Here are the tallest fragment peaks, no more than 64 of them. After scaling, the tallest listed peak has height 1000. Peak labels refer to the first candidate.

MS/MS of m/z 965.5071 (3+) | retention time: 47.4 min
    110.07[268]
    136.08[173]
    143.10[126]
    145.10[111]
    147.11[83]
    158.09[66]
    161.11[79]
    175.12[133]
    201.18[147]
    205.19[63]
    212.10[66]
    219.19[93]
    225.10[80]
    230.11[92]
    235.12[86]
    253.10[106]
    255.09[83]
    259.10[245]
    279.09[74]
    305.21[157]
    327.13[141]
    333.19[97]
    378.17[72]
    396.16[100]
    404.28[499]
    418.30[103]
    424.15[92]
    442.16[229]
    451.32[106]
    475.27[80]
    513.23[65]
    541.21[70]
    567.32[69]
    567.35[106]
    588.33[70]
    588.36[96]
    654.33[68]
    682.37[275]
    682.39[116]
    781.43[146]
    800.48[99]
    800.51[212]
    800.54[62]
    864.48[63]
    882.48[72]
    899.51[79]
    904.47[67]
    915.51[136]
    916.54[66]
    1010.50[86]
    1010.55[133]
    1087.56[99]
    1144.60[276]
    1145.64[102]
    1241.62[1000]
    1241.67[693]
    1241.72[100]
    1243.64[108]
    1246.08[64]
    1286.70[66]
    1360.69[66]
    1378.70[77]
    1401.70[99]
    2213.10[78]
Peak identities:
ion	m/z
y1	175.12
y3	333.19
y8	800.51
y9	915.51
y11	1087.56
y12	1144.60
y13	1241.67
y14	1378.70
y21	2213.10
y23++	1246.08
b1	404.28
b2	567.35
b3	682.37
b4	781.43
b5	882.48
b6	1010.55
b8	1286.70
b9	1401.70
b23++	1360.69
y1-NH3	158.09
b5-H2O	864.48
int PGG	212.10
int TQ	230.11
int PGGD	327.13
int PGGDD	442.16
Imm-H	110.07
Imm-Y	136.08
whole tag	305.21
Sequence: (+304.21)-VYDVTQYLDDHPGGDDVILAATGR, near certain, 99%
Elemental formula: C120[13C]7H196N33[15N]O43 | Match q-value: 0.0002 | Precursor neutral mass: 2893.499 Da

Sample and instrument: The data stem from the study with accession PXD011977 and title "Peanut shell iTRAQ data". Taxonomy: Arachis hypogaea. Recorded for this sample: run type: fraction series; material: shell; extract: high-pH reversed-phase peptide fraction; itraq channels: mixed treatment conditions. The digesting enzyme was trypsin. Source instrument: TripleTOF 5600.